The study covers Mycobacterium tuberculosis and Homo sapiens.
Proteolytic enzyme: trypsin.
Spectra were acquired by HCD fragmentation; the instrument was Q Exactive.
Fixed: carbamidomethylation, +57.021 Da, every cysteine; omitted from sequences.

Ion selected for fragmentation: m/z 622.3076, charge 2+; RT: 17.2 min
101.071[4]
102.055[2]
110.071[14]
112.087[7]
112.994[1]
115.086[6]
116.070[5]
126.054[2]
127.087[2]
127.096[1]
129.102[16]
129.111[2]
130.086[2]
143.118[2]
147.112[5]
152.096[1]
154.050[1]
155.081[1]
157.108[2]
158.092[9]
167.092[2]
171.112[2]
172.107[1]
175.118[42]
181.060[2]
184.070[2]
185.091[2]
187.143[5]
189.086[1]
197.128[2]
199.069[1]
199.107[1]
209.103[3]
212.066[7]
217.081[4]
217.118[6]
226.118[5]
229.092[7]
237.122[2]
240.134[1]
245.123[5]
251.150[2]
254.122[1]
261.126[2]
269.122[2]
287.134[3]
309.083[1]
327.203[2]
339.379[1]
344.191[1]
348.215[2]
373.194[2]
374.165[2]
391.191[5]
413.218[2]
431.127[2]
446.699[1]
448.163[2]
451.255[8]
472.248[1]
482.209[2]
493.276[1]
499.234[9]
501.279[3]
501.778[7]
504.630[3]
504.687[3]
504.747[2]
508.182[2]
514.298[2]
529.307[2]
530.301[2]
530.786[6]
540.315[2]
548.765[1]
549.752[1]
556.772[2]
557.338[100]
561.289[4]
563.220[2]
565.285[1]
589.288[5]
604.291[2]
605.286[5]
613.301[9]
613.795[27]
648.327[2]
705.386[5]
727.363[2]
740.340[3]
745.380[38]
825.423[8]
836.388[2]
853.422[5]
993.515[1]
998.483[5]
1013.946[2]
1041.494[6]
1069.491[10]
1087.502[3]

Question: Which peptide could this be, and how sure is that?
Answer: NNNRPSGISER [99%]

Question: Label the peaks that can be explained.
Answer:
175.118: y1
391.191: y3
648.327: y6
745.380: y7
373.194: y7^2
565.285: y10^2
229.092: b2
499.234: b4
740.340: b7
853.422: b8
1069.491: b10
157.108: y1-H2O
158.092: y1-NH3
287.134: y2-NH3
374.165: y3-NH3
727.363: y7-H2O
556.772: y10-NH3^2
212.066: b2-NH3
482.209: b4-NH3
836.388: b8-NH3
825.423: a8
1041.494: a10
613.301: p-H2O^2
613.795: p-NH3^2
102.055: imm E
112.087: imm R-NH3